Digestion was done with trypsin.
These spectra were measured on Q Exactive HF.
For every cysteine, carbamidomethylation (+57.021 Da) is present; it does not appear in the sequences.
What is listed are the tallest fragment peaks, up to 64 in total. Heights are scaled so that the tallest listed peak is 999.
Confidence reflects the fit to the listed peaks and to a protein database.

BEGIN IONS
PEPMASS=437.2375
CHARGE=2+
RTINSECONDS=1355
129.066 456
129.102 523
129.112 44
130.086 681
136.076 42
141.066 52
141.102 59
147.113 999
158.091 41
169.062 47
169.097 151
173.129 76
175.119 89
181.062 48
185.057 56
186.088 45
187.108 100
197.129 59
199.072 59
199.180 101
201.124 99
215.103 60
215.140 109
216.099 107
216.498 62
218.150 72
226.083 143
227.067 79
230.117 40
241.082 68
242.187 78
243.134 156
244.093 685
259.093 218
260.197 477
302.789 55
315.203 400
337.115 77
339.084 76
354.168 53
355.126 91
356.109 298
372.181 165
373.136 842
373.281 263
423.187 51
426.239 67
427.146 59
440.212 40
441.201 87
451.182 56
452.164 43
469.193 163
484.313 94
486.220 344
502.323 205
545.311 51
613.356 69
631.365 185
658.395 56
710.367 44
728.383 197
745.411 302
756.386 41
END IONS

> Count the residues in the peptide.
The peptide is 8 residues long.

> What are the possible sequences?
GANEELIK, firm

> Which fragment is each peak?
- y1, 147.113
- int(NEE), 373.136
- y1-NH3, 130.086
- y1-H2O, 129.102
- y2, 260.197
- b2, 129.066
- int(NEEL), 486.220
- y6, 745.411
- y3, 373.281
- y4, 502.323
- y6-NH3, 728.383
- y5, 631.365
- b3-NH3, 226.083
- y4-H2O, 484.313
- b4-NH3, 355.126
- y2-H2O, 242.187
- y5-H2O, 613.356

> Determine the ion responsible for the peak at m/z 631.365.
At m/z 631.365: y5, corresponding to the last 5 residues (EELIK), charge 1+.

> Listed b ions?
b2.

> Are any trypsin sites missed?
Missed sites: 0.